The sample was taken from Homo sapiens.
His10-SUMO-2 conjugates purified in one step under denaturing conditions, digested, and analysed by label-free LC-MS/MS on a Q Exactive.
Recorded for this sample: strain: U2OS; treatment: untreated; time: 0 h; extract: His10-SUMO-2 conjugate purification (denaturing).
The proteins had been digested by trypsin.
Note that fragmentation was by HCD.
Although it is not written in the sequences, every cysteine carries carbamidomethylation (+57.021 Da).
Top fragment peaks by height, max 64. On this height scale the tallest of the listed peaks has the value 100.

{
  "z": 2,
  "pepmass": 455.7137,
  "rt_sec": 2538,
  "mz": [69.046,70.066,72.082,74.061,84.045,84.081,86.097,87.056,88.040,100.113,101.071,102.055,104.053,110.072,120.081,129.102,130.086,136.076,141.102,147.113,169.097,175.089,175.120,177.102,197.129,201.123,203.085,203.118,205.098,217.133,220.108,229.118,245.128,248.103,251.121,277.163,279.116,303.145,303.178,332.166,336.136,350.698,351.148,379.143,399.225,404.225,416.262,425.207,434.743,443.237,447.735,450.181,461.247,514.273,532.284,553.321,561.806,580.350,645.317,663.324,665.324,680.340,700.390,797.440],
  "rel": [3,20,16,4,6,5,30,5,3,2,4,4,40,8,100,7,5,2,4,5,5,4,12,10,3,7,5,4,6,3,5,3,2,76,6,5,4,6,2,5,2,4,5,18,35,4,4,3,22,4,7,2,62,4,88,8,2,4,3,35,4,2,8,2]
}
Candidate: (+43.01)-GFMAGTQR
Match confidence: 99%
Modified residues: carbamylation on the N-terminus
Formula: C37H59N13O12S
Monoisotopic mass: 909.4127 Da
Explained intensity: 64%
Cleavages seen: 6 of 7
Source protein: AT-rich interactive domain-containing protein 1B (ARID1B, Q8NFD5)
Taxon: Homo sapiens
Neutral mass: 909.413 Da
Stretches of unproven order: G1-F2
What each peak is: y(1) = 175.12, y(2) = 303.18, y(3) = 404.23, y(4) = 461.25, y(5) = 532.28, y(6) = 663.32, y(6)^2 = 332.17, b(2) = 248.10, b(3) = 379.14, b(4) = 450.18, y(4)-18 = 443.24, y(5)-18 = 514.27, y(6)-18 = 645.32, a(2) = 220.11, a(3) = 351.15, MA-28 internal = 175.09, MA internal = 203.09, FM-28 internal = 251.12, FM internal = 279.12, imm T = 74.06, imm Q-17 = 84.05, imm Q = 101.07, imm M = 104.05, imm F = 120.08